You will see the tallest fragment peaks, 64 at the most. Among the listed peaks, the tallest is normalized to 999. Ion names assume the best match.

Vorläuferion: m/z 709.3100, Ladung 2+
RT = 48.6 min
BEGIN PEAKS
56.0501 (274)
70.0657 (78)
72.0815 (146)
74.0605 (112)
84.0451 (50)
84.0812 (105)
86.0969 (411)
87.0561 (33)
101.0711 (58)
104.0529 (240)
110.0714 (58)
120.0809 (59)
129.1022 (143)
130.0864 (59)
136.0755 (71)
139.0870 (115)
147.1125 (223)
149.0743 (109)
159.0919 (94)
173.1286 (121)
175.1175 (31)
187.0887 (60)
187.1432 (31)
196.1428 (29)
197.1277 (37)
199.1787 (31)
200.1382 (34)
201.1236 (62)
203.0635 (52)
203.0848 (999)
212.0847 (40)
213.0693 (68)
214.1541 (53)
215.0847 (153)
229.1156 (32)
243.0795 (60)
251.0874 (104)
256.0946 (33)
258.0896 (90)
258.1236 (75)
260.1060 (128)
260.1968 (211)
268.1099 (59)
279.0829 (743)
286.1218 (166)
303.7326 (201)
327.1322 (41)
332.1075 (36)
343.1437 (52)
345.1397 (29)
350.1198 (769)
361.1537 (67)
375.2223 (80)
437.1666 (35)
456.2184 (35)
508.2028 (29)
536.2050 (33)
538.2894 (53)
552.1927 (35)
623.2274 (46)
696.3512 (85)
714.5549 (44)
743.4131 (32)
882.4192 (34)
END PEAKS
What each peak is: 147.1125 = y1, 260.1968 = y2, 375.2223 = y3, 538.2894 = y4, 696.3512 = y6, 882.4192 = y8, 279.0829 = b2, 350.1198 = b3, 129.1022 = y1-H2O, 130.0864 = y1-NH3, 215.0847 = b2-CH4SO, 286.1218 = b3-CH4SO, 332.1075 = b3-H2O, 251.0874 = a2, 203.0848 = int(MA), 258.1236 = int(AW), 345.1397 = int(ADSA), 437.1666 = int(DSAY), 84.0812 = imm. K-NH3, 86.0969 = imm. L/I, 104.0529 = imm. M, 136.0755 = imm. Y, 159.0919 = imm. W
Rank 1: M(ox)MAWADSAYDIK
Certainty: 0.70
Close rivals: MM(ox)AWADSAYDIK (confidence 0.30)
The peaks do not settle the modification site.
Protein's organism: Fructobacillus tropaeoli

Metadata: The biological source of the sample is Fructobacillus tropaeoli. The proteins were cleaved with trypsin. Instrument: Q Exactive HF, HCD.